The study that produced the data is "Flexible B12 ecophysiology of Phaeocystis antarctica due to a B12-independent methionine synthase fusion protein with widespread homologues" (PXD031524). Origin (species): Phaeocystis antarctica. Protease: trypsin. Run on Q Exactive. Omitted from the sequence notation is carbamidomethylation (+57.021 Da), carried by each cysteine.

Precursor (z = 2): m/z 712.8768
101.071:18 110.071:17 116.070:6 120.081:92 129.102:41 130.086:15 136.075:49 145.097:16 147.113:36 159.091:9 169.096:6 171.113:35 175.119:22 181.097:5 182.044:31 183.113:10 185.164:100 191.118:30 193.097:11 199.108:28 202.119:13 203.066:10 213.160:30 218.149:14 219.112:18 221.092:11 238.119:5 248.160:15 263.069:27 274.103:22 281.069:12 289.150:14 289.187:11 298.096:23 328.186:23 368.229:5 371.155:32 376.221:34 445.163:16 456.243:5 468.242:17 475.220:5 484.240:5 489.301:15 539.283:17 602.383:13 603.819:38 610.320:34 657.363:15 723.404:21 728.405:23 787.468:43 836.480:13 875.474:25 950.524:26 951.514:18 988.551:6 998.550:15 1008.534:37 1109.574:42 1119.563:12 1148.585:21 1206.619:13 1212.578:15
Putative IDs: {"FAPTGDILAAGYTK": "99%"}
PTMs: none
Chemical formula: C66H101N15O20
Error: +3.0 ppm
Intensity explained: 43%
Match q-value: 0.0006
Protein's organism: Phaeocystis antarctica
Observed mass: 1423.739 Da
Residues the ladder does not order: F1-A2, G11-Y12
Marked peaks:
ion	m/z
immonium F	120.081
y1-H2O	129.102
y1-NH3	130.086
immonium Y	136.075
y1	147.113
a2	191.118
b2	219.112
y2	248.160
TGD internal	274.103
PTGD internal	371.155
y4	468.242
PTGDI internal	484.240
y5	539.283
y12²⁺	603.819
y6	610.320
y7	723.404
y8	836.480
y9	951.514
y10	1008.534
y11	1109.574
y12	1206.619